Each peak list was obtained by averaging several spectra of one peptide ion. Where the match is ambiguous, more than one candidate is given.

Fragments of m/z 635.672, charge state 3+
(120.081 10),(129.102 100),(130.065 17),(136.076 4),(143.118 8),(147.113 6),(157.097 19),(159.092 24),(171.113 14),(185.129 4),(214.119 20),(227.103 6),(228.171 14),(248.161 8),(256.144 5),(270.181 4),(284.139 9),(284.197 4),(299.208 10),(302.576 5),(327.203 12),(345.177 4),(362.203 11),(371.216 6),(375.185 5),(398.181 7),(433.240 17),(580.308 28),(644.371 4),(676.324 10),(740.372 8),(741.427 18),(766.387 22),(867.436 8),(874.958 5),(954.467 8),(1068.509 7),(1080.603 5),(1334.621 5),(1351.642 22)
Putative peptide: [+43.0058]-LGIVKPWNSTWFANTK
Confidence: very strong, 99%
Elemental formula: C90H133N23O23
Calculated monoisotopic mass: 1903.9945 Da
Matched intensity: 86%
Order taken from the database: P6-W7
Fragment assignments: 147.113 (y1); 248.161 (y2); 362.203 (y3); 433.240 (y4); 580.308 (y5); 766.387 (y6); 867.436 (y7); 954.467 (y8); 1068.509 (y9); 1351.642 (y11); 676.324 (y11++); 740.372 (y12++); 874.958 (y15++); 157.097 (b1); 214.119 (b2); 327.203 (b3); 345.177 (y3-NH3); 375.185 (y6-NH3++); 1334.621 (y11-NH3); 129.102 (a1); 299.208 (a3); 143.118 (int GI-CO); 171.113 (int GI); 228.171 (int VK); 256.144 (int PW-CO); 270.181 (int GIV); 284.139 (int PW); 398.181 (int PWN); 120.081 (immonium F); 159.092 (immonium W)

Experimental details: The sample is from Escherichia coli. Fragmentation mode: HCD.